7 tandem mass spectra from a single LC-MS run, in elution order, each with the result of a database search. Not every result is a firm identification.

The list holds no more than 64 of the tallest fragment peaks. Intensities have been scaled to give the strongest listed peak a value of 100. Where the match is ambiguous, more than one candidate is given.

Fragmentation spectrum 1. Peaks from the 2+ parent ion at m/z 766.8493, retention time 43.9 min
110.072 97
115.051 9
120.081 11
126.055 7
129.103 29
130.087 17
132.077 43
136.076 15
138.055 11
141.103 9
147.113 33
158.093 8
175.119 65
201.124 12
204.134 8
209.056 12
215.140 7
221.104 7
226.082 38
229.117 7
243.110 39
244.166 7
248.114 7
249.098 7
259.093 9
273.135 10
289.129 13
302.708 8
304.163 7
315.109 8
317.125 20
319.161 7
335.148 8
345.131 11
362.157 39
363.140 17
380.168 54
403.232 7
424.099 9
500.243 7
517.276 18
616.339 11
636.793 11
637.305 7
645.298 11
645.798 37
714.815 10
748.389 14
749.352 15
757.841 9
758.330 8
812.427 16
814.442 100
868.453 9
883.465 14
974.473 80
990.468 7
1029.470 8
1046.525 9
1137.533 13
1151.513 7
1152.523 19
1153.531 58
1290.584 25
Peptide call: unassigned

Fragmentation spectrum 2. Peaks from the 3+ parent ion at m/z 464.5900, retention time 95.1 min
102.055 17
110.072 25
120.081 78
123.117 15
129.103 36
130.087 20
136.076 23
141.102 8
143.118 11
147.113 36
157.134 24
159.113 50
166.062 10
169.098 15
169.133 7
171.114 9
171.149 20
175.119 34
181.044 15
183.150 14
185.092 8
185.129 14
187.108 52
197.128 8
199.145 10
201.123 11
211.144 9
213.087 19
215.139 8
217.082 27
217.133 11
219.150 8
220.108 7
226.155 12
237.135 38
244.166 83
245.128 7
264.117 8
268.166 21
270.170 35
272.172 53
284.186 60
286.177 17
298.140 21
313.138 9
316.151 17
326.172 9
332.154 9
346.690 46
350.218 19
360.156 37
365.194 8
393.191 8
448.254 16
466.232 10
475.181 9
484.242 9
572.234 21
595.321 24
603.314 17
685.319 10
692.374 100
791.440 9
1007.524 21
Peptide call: VSVVSEVPFSK(cm)R
Estimated confidence: favoured, 75%
Runners-up: none
Marked peaks:
mz,ion
102.06,E immonium
120.08,F immonium
159.11,a2
169.10,b2-H2O
175.12,y1
187.11,b2
268.17,b3-H2O
286.18,b3
298.14,int VSE-H2O
316.15,int VSE
326.17,int EVP
346.69,y5++
448.25,y3
595.32,y4
692.37,y5
791.44,y6
1007.52,y8

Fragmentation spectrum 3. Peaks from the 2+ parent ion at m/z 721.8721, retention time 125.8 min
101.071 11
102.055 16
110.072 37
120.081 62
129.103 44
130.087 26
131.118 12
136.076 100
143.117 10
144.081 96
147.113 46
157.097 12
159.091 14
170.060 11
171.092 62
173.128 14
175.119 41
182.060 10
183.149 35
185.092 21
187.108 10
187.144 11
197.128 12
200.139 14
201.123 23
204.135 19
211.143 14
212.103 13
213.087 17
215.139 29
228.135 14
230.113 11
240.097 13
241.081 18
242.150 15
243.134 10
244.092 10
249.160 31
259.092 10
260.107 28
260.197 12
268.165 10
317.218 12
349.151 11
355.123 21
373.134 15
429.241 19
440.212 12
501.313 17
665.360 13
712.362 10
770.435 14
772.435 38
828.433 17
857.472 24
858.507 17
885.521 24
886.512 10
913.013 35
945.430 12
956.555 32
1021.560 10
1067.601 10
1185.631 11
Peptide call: QEYYNIIETIR at M+1
Estimated confidence: uncertain, 40%
Runners-up: none
Marked peaks:
mz,ion
101.07,a1
102.06,E immonium
136.08,Y immonium
175.12,y1
230.11,a2
240.10,b2-H2O
241.08,b2-NH3
712.36,prec-H2O++
858.51,y7
1021.56,y8

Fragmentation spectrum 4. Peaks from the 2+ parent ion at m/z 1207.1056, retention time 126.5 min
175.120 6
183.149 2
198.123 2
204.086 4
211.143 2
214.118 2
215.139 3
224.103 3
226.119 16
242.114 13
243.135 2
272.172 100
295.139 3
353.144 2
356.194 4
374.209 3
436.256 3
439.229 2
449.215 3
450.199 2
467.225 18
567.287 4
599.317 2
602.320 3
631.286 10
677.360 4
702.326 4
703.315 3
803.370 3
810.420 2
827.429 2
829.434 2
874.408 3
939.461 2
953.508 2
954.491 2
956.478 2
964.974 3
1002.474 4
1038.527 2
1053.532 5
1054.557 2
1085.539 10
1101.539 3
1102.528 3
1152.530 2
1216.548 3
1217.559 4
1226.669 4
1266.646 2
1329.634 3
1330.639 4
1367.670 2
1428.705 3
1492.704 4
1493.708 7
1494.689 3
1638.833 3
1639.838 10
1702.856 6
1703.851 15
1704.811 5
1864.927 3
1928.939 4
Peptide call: IEPGSPQPIYLDVQATAPM(ox)DPR at M+2
Estimated confidence: outside chance, 35%
Runners-up: IEPGSPQ(deam)PIYLDVQATAPM(ox)DPR at M+1 - outside chance, 30%; IEPGSPQPIYLDVQ(deam)ATAPM(ox)DPR at M+1 - outside chance, 25%; IEPGSPQPIYLDVQATAP(ox)MDPR at M+2 - outside chance, 5%
Marked peaks (first sequence):
mz,ion
175.12,y1
183.15,int PI-CO
198.12,int PQ-CO
211.14,int PI
215.14,a2
224.10,int PGS-H2O
226.12,int PQ
242.11,int PGS
243.14,b2
272.17,y2
374.21,int PIY
436.26,int PQPI
467.23,int PGSPQ
567.29,y5-CH4SO
599.32,int PQPIY
602.32,int PIYLD
631.29,y5
702.33,y6
803.37,y7
874.41,y8
1002.47,y9
1101.54,y10
1216.55,y11
1217.56,y11 isotope
1329.63,y12
1330.64,y12 isotope
1428.71,y13-CH4SO
1492.70,y13
1493.71,y13 isotope
1702.86,y15
1703.85,y15 isotope

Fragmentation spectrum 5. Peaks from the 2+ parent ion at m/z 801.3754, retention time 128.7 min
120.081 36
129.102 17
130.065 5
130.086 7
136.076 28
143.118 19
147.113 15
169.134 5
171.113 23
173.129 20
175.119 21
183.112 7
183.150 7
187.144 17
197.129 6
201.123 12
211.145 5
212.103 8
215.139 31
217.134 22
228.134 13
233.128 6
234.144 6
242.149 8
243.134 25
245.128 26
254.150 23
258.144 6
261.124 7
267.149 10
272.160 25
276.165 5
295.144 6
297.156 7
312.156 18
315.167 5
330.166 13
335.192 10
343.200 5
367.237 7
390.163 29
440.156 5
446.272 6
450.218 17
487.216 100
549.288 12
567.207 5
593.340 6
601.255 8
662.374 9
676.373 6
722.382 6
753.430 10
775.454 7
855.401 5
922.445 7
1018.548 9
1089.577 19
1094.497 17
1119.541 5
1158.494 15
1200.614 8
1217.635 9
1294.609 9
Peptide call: IESIGDMDM(ox)FGLTR at M+1
Estimated confidence: probable, 90%
Runners-up: IESIGDM(ox)DMFGLTR at M+1 - outside chance, 5%
Localization is not certain.
Mods: oxidation on M9
Order not fixed by the main ion series: I1-E2, G5-M7, D8-M9, G11-L12
Marked peaks (first sequence):
mz,ion
120.08,F immonium
175.12,y1
215.14,a2
243.13,b2
254.15,int GLT-H2O
258.14,int SIG
272.16,int GLT
276.17,y2
312.16,b3-H2O
330.17,b3
446.27,y4
593.34,y5
676.37,y6-CH4SO
855.40,y7
922.45,y8-CH4SO
1094.50,y10-CH4SO
1158.49,y10
1294.61,y12-CH4SO

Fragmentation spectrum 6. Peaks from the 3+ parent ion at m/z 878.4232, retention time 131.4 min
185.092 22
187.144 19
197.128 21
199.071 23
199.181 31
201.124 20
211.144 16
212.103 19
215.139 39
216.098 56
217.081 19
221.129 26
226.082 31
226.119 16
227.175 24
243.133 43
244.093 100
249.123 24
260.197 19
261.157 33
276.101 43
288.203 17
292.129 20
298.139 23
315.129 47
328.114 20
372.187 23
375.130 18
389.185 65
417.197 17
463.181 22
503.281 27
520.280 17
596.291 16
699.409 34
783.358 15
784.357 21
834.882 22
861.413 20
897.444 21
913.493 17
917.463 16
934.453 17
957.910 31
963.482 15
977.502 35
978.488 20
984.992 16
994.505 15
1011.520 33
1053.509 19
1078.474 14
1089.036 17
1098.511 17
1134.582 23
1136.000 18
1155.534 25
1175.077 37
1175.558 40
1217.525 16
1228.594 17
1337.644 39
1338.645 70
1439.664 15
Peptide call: NEAADGSVSFHGN(deam)VISFSNPVLENK
Estimated confidence: uncertain, 60%
Runners-up: none
Marked peaks:
mz,ion
216.10,a2
226.08,b2-H2O
244.09,b2
261.16,y2
315.13,b3
372.19,y3-H2O
503.28,y4
699.41,y6
1134.58,y10

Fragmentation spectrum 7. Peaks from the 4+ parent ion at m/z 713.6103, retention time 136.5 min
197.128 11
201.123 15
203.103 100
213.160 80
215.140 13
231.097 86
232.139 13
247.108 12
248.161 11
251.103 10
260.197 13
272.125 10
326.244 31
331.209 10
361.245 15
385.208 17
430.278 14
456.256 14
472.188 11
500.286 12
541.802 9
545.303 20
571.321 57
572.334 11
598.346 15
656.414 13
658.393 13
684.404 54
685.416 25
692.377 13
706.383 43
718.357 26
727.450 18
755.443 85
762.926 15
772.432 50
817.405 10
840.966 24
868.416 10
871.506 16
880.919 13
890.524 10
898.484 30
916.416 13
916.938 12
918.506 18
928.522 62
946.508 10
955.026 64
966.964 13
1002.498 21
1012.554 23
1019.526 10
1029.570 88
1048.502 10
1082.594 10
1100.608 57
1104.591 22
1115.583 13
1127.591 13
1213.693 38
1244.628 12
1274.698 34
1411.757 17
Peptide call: RLTEALAYTASEYHEIGQVFDAHTK at M+1
Estimated confidence: secure, 99%
Runners-up: none
Mods: none
Order not fixed by the main ion series: R1-E4, T9-A10, S11-H14, G17-Q18, F20-D21, A22-H23, T24-K25
Marked peaks:
mz,ion
248.16,y2
385.21,int EALA
456.26,y4
500.29,b4
571.32,b5
656.41,a6
684.40,b6
718.36,y6
727.45,a7
755.44,b7
817.41,y7
868.42,b15++
880.92,y15++
918.51,b8
966.96,y17++
1002.50,y9
1048.50,y18++
1115.58,y10
1244.63,y11

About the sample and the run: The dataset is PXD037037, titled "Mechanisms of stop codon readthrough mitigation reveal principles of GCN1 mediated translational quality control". The study covers Caenorhabditis elegans and Homo sapiens. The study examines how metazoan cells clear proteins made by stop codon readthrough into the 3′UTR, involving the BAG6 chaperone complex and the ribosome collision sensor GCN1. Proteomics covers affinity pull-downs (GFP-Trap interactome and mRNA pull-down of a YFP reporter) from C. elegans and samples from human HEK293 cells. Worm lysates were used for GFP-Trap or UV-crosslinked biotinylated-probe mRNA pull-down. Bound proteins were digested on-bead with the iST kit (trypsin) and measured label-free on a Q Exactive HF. Cleaved with trypsin. Spectra were acquired by HCD fragmentation; the instrument was Q Exactive HF.